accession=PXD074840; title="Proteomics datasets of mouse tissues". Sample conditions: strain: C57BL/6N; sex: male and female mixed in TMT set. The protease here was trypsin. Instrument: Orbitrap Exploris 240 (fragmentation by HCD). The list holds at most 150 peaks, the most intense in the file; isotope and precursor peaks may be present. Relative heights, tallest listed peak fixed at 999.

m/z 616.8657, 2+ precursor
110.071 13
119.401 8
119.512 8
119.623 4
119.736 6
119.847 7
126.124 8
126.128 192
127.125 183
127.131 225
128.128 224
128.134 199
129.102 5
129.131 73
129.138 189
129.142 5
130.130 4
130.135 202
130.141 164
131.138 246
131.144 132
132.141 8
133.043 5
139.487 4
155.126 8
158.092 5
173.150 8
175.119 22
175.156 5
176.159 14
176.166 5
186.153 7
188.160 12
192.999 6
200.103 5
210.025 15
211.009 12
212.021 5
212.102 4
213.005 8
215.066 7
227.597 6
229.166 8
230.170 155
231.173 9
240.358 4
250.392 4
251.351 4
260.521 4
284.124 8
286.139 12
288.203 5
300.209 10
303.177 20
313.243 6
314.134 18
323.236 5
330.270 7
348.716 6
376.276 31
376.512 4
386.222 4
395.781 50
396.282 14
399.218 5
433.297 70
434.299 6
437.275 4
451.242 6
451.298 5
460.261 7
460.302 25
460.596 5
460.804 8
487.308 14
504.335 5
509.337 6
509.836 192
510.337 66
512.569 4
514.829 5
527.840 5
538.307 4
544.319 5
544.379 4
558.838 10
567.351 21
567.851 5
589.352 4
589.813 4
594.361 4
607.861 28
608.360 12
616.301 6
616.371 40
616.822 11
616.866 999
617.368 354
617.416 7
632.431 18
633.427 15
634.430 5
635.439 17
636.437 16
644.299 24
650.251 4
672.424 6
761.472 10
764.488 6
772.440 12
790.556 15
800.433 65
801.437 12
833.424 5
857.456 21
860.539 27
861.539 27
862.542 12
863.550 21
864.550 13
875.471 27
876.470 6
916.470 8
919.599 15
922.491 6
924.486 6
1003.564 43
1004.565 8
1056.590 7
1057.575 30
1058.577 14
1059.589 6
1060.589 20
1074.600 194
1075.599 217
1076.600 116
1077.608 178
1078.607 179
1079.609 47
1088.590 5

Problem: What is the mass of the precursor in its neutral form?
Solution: With 1.00728 as the proton mass, (m/z − 1.00728) × 2 = 1231.717 Da.

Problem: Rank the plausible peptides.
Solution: (ac)-GDVEK(tmt)GK(tmt) (confident)

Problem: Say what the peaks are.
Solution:
mz,ion
126.124,reporter
126.128,reporter
127.125,reporter
127.131,reporter
128.128,reporter
128.134,reporter
129.131,reporter
129.138,reporter
129.142,reporter
130.130,reporter
130.135,reporter
130.141,reporter
131.138,reporter
131.144,reporter
132.141,reporter iso1
215.066,b2
230.170,intact tag
231.173,intact tag iso1
286.139,a3
314.134,b3
376.276,y1
433.297,y2
434.299,y2 iso1
451.298,y4-H2O^2+
460.302,y4^2+
460.804,y4^2+ iso1
509.836,y5^2+
510.337,y5^2+ iso1
558.838,y6-NH3^2+
567.351,y6^2+
567.851,y6^2+ iso1
607.861,precursor-H2O^2+
608.360,precursor-H2O^2+ iso1
616.866,precursor^2+
617.368,precursor^2+ iso1
772.440,a5
790.556,y3
800.433,b5
801.437,b5 iso1
857.456,b6
919.599,y4

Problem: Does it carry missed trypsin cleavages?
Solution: 1 skipped, after K5.

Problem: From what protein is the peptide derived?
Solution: Cytochrome c, somatic (Cycs, P62897), residues 2 to 8; number of other genes with the same peptide: 2.

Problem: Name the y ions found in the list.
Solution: y1, y2, y3, y4, y5 and y6.

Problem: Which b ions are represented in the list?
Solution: b2, b3, b5 and b6.